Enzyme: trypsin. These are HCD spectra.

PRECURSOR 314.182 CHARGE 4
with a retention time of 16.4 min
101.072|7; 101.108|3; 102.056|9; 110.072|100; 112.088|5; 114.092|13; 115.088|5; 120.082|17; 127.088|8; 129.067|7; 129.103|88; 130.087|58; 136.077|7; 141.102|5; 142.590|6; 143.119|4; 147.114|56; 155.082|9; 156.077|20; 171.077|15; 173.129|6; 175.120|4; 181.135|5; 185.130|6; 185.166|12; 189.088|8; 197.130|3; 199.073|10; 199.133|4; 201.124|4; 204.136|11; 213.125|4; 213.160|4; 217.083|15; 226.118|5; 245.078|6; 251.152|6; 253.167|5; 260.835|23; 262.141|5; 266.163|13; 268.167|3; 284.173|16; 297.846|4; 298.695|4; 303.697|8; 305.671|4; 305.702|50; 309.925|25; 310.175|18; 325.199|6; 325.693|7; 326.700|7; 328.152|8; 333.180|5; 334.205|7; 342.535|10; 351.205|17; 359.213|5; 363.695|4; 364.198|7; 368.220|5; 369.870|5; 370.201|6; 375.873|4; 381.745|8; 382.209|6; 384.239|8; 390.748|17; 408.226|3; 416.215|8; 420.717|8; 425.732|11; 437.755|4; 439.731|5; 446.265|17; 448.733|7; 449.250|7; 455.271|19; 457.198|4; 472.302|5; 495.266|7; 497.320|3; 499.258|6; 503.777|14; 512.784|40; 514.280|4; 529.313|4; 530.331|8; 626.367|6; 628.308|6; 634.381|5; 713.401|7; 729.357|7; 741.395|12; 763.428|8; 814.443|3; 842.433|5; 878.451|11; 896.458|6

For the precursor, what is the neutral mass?
1252.699 Da = 4 × (m/z − 1.00728).

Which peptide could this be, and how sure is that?
KTDELRNLHK (firm)

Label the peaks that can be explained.
101.108,a1
102.056,imm E
110.072,imm H
112.088,imm R-17
129.103,y1-18
130.087,y1-17
142.590,y2(2+)
147.114,y1
199.133,y3(2+)
213.125,b2-17
260.835,y6(3+)
266.163,y2-18
284.173,y2
309.925,p-17(4+)
310.175,p-17(4+) 13C
325.693,y5-17(2+)
328.152,b3-17
334.205,y5(2+)
363.695,b6-17(2+)
369.870,b9(3+)
370.201,b9(3+) 13C
375.873,y9(3+)
384.239,int LRN
390.748,y6(2+)
420.717,b7-17(2+)
446.265,y7-18(2+)
455.271,y7(2+)
457.198,b4-17
497.320,int LRNL
503.777,y8-18(2+)
512.784,y8(2+)

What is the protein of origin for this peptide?
Protein DEK (DEK, P35659), residues 102 to 111.

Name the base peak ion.
At m/z 110.072: imm H, corresponding to the immonium ion of histidine.